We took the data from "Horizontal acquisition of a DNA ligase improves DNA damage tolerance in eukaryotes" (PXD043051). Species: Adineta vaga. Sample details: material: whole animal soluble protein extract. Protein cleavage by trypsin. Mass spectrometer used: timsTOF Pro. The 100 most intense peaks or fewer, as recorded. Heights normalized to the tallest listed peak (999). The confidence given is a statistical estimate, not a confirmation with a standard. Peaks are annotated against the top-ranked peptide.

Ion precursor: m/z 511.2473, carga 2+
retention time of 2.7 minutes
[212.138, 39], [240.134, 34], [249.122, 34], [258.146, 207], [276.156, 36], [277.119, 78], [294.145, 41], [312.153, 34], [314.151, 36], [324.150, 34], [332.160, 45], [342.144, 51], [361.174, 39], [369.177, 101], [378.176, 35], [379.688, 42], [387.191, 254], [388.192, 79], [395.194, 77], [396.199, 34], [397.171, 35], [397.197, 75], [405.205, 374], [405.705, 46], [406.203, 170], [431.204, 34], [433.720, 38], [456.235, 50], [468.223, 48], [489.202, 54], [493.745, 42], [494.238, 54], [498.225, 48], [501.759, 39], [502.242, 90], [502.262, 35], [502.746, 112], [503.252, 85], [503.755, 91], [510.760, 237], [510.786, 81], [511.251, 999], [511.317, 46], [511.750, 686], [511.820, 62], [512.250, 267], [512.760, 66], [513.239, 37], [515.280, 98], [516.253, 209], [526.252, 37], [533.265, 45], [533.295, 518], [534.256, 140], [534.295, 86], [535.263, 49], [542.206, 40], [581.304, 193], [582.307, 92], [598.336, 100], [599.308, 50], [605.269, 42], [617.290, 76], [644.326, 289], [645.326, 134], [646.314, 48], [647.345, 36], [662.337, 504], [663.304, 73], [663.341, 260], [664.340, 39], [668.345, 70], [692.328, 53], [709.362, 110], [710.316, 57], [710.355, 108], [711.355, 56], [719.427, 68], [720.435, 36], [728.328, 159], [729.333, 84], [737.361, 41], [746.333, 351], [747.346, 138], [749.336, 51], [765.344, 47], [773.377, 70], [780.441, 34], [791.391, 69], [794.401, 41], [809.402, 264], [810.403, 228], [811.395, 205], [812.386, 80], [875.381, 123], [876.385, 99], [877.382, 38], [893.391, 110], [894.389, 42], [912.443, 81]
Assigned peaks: 249.122: int. TF, 258.146: y2-H2O, 276.156: y2, 277.119: int. FE, 332.160: a3, 342.144: b3-H2O, 387.191: y3-H2O, 388.192: y3-H2O+i, 405.205: y3, 489.202: b4, 502.242: precursor-H2O^2, 502.746: precursor-H2O^2+i, 503.252: precursor-H2O^2+2i, 503.755: precursor-H2O^2+3i, 511.251: precursor^2, 511.750: precursor^2+i, 512.250: precursor^2+2i, 515.280: y4-H2O, 533.295: y4, 534.256: int. FEKE, 534.295: y4+i, 535.263: int. FEKE+i, 617.290: b5, 644.326: y5-H2O, 645.326: y5-H2O+i, 662.337: y5, 663.341: y5+i, 664.340: y5+2i, 728.328: b6-H2O, 729.333: b6-H2O+i, 746.333: b6, 791.391: y6-H2O, 809.402: y6, 810.403: y6+i, 875.381: b7, 876.385: b7+i, 877.382: b7+2i
Peptide: (-18.01)-ETFEKEEK
ID confidence: likely, 70%
Neutral mass: 1020.480 Da